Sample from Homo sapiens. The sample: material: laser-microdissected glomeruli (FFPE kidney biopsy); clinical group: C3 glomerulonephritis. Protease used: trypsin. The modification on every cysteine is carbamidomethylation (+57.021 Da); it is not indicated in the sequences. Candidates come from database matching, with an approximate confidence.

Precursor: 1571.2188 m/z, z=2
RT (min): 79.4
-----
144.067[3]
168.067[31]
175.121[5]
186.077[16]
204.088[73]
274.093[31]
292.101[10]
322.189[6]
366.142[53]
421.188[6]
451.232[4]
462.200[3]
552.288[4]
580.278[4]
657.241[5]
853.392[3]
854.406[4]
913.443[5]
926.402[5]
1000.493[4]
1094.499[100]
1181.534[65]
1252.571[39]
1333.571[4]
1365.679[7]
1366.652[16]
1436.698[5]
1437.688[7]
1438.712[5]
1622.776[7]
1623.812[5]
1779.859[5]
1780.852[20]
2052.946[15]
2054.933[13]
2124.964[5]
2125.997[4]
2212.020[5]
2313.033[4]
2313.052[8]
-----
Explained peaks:
- 175.121: y1 +R
- 322.189: y2 +F
- 451.232: y3 +E
- 580.278: y4 +E
- 853.392: y6 +CL
- 1094.499: y9 +PGS
- 1181.534: y10 +S
- 1252.571: y11 +A
- 1436.698: y13 +AL
- 1779.859: y17
- 2052.946: y20 +GSE
- 552.288: b5
- 421.188: b4-H2O
- 913.443: b8-H2O
Peptide: GFSFIMFTSAGSEGTGQALASPGSCLEEFR
P(correct): 0.90
Molecular formula: C137H205N35O46S2
Monoisotopic mass: 3140.4219 Da
Bond coverage: 12 of 29
Protein match: Collagen alpha-3(IV) chain (COL4A3, Q01955)
Location: 1580-1609
Taxon: Homo sapiens